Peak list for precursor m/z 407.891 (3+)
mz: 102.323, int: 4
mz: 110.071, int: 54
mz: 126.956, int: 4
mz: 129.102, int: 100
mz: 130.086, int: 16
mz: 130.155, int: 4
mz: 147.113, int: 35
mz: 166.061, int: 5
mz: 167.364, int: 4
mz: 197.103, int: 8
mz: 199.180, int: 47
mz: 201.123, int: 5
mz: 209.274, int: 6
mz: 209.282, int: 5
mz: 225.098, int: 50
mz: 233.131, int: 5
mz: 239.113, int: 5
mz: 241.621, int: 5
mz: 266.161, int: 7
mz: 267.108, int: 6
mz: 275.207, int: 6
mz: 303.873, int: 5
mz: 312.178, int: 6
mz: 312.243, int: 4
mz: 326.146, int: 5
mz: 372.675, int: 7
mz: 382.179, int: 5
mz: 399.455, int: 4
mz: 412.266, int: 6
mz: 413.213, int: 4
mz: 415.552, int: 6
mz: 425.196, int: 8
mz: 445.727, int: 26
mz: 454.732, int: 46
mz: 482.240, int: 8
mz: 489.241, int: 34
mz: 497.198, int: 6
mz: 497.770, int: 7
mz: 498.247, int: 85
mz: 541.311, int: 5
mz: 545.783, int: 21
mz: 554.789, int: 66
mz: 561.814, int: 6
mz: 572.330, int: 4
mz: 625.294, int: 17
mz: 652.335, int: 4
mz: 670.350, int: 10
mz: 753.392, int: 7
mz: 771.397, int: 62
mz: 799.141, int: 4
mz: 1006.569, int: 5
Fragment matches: y1 147.113; y2 275.207; y3 412.266; y4 541.311; y5 670.350; y6 771.397; y7 2+ 454.732; y8 2+ 498.247; y9 2+ 554.789; y1-H2O 129.102; y1-NH3 130.086; y5-H2O 652.335; y6-H2O 753.392; y7-H2O 2+ 445.727; y8-H2O 2+ 489.241; y9-H2O 2+ 545.783; a2 199.180; internal-SH-CO 197.103; internal-LS 201.123; internal-SH 225.098; internal-HT 239.113; internal-HK 266.161; internal-EH 267.108; internal-SHT 326.146; internal-HTEE 497.198; immonium H 110.071
Candidates, best first:
- ILSHTEEHKK [almost certain, 99%]
Molecular formula: C53H88N16O17
Monoisotopic mass: 1220.6513 Da
Cleavages seen: 9 of 9
Protein match: Very-long-chain (3R)-3-hydroxyacyl-CoA dehydratase 2 (HACD2, Q6Y1H2)
Location: 243-252
Order taken from the database: none

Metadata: Source organism: Homo sapiens. Conditions of this sample: material: right atrium biopsy; clinical group: mitral valve regurgitation; fraction: 7. Digested with trypsin. Instrument used: Q Exactive. Fragmentation used: HCD.